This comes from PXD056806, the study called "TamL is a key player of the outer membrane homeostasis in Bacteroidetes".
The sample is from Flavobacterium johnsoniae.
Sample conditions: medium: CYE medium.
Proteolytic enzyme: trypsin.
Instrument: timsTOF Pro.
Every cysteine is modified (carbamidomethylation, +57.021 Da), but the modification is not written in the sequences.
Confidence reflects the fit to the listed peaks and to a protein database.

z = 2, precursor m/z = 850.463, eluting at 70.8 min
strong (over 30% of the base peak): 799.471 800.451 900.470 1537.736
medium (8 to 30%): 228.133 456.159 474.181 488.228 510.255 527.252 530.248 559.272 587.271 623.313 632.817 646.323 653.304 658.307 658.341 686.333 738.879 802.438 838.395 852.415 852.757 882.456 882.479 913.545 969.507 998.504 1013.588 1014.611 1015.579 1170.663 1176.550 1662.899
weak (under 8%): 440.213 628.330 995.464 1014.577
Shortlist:
1. VLDDSGVTIPGAN(+0.98)VTLK (0.30)
2. something unlisted (0.70)
Neutral mass: 1698.911 Da
Peaks accounted for: y8 (800.451), y9 (913.545), y10 (1014.577), y12 (1170.663), b5 (530.248), b6 (587.271), b7 (686.333), b9 (900.470), b9-H2O (882.456), a6 (559.272), a7 (658.341), int. PGAN(+0.98)V (440.213)